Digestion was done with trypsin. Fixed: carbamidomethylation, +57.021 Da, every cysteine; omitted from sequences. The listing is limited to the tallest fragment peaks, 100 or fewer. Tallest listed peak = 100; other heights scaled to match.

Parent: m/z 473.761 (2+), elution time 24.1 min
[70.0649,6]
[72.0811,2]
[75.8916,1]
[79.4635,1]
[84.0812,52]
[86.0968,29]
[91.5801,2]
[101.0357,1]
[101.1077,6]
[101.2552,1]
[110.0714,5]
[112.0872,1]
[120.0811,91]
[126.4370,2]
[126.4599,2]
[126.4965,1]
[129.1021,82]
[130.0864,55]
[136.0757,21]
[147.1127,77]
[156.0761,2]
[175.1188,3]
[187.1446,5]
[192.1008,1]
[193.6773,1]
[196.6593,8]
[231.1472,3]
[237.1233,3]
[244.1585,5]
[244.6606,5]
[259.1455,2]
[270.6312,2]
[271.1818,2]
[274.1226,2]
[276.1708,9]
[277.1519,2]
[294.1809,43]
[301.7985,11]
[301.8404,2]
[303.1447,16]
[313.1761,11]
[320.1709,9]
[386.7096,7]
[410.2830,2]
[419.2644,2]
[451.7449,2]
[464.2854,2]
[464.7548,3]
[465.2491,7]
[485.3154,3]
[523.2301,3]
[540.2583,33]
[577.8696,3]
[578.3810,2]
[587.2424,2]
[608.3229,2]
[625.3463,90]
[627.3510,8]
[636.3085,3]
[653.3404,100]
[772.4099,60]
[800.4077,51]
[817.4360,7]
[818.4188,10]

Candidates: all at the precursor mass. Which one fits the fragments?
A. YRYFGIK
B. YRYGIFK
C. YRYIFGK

It's B: YRYGIFK. Number of matched b and y ions: 5 for A, 9 for B and 5 for C.

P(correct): 0.99
Assignments: y1 at 147.1127, y2 at 294.1809, y4 at 464.2854, y5 at 627.3510, b2 at 320.1709, b4 at 540.2583, b4^2+ at 270.6312, b5 at 653.3404, b6 at 800.4077, y1-18 at 129.1021, y1-17 at 130.0864, y2-18 at 276.1708, y2-17 at 277.1519, b2-17 at 303.1447, b4-17 at 523.2301, b5-17 at 636.3085, a5 at 625.3463, a6 at 772.4099, prec-18^2+ at 464.7548, prec-17^2+ at 465.2491, Imm-K-17 at 84.0812, Imm-L/I at 86.0968, Imm-K at 101.1077, Imm-R-17 at 112.0872, Imm-F at 120.0811, Imm-Y at 136.0757